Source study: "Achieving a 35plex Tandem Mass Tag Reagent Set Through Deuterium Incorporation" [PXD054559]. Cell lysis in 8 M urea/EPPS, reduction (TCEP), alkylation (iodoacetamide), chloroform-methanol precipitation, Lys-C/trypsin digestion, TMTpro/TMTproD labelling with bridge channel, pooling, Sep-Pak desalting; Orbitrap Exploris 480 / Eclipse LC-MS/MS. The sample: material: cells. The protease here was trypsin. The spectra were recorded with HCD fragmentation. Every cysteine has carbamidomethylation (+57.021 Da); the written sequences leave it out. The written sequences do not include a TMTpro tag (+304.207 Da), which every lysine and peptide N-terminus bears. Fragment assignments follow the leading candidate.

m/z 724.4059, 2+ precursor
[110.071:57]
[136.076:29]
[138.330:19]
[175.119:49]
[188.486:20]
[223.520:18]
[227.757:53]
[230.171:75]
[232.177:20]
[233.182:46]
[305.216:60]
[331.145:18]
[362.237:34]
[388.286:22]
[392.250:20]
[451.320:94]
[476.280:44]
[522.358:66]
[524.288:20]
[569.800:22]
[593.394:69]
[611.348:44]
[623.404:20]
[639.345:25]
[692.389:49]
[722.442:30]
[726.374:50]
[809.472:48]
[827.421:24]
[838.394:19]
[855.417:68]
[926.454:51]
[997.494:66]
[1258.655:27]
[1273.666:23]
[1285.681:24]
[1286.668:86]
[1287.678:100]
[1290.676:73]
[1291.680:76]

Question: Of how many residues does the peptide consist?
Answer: It has 8 residues.

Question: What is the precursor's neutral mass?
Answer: With 1.00728 as the proton mass, (m/z − 1.00728) × 2 = 1446.797 Da.

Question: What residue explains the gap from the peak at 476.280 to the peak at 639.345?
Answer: The residue mass of tyrosine (Y) is 163.063, which matches the gap of 163.065.

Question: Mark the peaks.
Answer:
* 136.076 = immonium Y
* 305.216 = intact tag
* 362.237 = b1
* 451.320 = y1
* 476.280 = b2
* 522.358 = y2
* 593.394 = y3
* 611.348 = a3
* 639.345 = b3
* 722.442 = y4
* 726.374 = b4
* 809.472 = y5
* 827.421 = a5
* 838.394 = b5-NH3
* 855.417 = b5
* 926.454 = b6
* 997.494 = b7

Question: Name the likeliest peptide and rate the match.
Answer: GNYSEAAK
Confidence: almost certain
Could also be: none

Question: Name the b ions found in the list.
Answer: b1, b2, b3, b4, b5, b6 and b7.